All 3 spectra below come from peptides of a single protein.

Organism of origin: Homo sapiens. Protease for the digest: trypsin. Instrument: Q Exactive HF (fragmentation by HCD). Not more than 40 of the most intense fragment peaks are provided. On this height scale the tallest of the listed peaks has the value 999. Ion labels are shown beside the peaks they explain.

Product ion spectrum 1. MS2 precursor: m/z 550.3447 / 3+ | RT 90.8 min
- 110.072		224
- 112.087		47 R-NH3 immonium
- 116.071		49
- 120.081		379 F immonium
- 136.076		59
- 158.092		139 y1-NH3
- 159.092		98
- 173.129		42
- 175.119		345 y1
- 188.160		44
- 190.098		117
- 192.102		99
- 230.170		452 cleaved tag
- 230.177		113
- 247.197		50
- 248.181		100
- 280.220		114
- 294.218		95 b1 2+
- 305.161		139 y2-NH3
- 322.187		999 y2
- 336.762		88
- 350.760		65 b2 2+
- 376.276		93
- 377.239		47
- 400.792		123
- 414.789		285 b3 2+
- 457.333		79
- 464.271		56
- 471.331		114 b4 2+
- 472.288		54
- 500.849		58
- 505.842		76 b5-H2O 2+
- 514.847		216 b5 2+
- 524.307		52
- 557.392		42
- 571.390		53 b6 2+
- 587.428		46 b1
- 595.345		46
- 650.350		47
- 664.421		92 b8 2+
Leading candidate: [TMT6plex]-K[TMT6plex]LQLSLADFR
Certainty: 99%

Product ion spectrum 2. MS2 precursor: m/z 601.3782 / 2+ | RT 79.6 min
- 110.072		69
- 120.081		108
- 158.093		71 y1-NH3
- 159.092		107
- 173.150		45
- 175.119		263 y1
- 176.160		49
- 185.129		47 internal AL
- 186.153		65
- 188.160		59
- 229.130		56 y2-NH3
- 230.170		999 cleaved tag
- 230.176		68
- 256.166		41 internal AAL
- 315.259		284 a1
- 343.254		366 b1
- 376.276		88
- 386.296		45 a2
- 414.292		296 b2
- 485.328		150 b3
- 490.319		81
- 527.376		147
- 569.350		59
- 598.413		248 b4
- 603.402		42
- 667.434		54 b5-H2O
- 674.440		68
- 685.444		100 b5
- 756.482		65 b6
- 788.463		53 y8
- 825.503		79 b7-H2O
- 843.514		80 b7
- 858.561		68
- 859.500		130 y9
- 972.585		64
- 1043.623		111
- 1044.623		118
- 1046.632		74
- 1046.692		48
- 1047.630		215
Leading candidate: [TMT6plex]-LAALSASLAR
Certainty: 99%

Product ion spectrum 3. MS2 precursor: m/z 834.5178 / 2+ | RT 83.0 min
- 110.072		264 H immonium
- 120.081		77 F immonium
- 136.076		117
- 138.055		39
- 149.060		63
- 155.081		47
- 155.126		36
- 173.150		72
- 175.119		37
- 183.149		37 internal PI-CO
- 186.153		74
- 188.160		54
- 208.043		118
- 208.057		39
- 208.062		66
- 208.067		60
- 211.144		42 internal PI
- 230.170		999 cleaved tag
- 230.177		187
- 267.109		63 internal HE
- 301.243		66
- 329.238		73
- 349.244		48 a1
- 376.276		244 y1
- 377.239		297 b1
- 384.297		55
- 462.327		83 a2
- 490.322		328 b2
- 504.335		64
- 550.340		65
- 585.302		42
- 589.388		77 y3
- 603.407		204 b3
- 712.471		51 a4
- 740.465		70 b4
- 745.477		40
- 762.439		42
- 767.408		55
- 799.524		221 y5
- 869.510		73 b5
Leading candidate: [TMT6plex]-FLLHEPIVNK[TMT6plex]
Certainty: 99%

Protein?
Pescadillo homolog (PES1, O00541).

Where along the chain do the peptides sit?
KLQLSLADFR (26-35), FLLHEPIVNK (72-81), LAALSASLAR (276-285).

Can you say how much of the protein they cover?
The peptides include 30 of the 588 residues of the protein (5%).